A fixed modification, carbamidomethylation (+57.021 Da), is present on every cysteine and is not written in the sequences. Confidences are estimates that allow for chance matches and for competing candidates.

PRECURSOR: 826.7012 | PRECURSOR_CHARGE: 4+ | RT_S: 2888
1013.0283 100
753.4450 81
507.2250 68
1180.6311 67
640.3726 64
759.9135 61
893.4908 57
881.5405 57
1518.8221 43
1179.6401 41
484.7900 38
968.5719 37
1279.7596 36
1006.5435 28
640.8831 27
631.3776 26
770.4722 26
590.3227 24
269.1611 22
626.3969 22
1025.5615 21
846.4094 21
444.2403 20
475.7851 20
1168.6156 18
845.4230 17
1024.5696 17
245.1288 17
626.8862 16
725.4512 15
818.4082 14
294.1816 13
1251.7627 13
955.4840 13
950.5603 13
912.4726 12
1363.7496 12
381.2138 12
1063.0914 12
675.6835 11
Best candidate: GRVMPVLKSPTIPFFDPQ[Deamidated]IPKLTDLENLH [good, 90%]
Modified residues: deamidation on Q18 | Matched intensity: 71% | From protein: Beta-casein (CSN2, P05814) | Protein positions: 112-140 | Organism: Homo sapiens | Residues the ladder does not order: G1-M4, P5-L7, P10-I12, P13-D16, P17-Q18, P20-N27, L28-H29
Fragment assignments: 1013.0283 is y17 2+; 753.4450 is b7; 507.2250 is internal PFFD; 759.9135 is y13 2+; 893.4908 is b16 2+; 881.5405 is b8; 1518.8221 is y13; 1179.6401 is y10; 484.7900 is b9 2+; 968.5719 is b9; 1279.7596 is b12; 1006.5435 is b18 2+; 631.3776 is b12-H2O 2+; 590.3227 is y10 2+; 269.1611 is y2; 444.2403 is b4; 475.7851 is b9-H2O 2+; 1168.6156 is y20 2+; 245.1288 is internal PF; 725.4512 is a7; 1251.7627 is a12; 955.4840 is y16-H2O 2+; 950.5603 is b9-H2O; 1063.0914 is b19 2+; 675.6835 is y17 3+

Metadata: The sample originates from Homo sapiens. Sample conditions: material: breast milk. Peptide fragmentation: HCD.